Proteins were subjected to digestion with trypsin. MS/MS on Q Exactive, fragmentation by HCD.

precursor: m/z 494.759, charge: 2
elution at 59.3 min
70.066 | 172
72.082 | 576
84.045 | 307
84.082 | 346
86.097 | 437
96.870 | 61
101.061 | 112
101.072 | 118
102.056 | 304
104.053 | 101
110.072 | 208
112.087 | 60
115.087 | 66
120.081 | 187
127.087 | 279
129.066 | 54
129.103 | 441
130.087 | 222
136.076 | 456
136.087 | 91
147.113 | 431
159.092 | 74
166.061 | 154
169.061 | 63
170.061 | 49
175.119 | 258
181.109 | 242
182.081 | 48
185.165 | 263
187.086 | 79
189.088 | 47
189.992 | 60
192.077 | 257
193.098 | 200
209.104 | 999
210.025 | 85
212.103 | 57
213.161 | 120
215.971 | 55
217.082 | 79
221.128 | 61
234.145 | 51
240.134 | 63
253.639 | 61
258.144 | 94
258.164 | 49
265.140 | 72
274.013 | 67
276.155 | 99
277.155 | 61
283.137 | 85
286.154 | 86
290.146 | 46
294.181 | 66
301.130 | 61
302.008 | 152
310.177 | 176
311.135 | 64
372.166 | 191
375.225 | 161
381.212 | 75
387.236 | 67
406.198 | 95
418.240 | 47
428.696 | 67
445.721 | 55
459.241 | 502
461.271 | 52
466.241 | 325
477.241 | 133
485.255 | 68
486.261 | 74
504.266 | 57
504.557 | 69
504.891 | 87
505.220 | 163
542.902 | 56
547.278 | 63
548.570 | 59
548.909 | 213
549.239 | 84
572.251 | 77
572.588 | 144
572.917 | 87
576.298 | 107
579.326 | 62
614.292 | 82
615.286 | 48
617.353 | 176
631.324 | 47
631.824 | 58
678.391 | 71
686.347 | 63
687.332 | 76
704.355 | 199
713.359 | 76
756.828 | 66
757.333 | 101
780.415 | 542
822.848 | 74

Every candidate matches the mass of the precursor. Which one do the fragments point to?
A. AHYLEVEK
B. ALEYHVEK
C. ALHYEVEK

A
Matched b and y fragment ions: 12 for A, 7 for B and 8 for C.

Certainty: confident, 99%
Fragment matches: 147.113 is y1; 276.155 is y2; 375.225 is y3; 504.266 is y4; 617.353 is y5; 780.415 is y6; 459.241 is y7^2; 209.104 is b2; 372.166 is b3; 485.255 is b4; 614.292 is b5; 713.359 is b6; 129.103 is y1-H2O; 130.087 is y1-NH3; 258.144 is y2-H2O; 486.261 is y4-H2O; 181.109 is a2; 406.198 is int. YLE; 72.082 is Imm-V; 84.045 is Imm-E-H2O; 84.082 is Imm-K-NH3; 86.097 is Imm-L/I; 102.056 is Imm-E; 110.072 is Imm-H; 136.076 is Imm-Y